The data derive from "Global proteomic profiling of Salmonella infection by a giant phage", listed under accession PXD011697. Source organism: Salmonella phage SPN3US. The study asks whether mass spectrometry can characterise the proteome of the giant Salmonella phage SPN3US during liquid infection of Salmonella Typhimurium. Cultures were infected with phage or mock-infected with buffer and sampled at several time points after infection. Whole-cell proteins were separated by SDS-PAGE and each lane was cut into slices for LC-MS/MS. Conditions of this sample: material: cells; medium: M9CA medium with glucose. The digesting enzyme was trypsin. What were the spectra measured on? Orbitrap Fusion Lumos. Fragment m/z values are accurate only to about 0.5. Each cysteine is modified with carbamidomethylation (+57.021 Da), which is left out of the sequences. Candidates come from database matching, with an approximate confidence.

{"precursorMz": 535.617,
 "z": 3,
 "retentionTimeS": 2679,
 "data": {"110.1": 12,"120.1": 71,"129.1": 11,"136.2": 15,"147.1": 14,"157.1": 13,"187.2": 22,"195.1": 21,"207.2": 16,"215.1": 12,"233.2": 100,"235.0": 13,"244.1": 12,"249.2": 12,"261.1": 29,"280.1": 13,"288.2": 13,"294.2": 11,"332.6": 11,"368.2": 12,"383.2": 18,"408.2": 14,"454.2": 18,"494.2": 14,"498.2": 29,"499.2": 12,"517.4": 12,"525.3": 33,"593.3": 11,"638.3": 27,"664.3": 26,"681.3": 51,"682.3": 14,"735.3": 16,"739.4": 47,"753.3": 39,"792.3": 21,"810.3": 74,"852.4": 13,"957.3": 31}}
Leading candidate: GHSTDPSAITLAAHVK [0.99]
Calculated mass: 1603.8318 Da | Matched intensity: 37% | Backbone bonds with an ion: 9 of 15 | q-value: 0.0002 | Protein match: Uncharacterized protein (SPN3US_0021, G5DEB4) | Order not fixed by the main ion series: G1-H2, S3-D5, P6-A8, H14-V15
Ions assigned:
ion	m/z
y7	739.4
b8	753.3
y5	525.3
b5	498.2
y6	638.3
b7-H2O	664.3
b2	195.1
y3	383.2
y4	454.2
b8-H2O	735.3
y1	147.1
y8	852.4
b8-H2O(2+)	368.2
imm(H)	110.1
b5 M+1	499.2
y1-H2O	129.1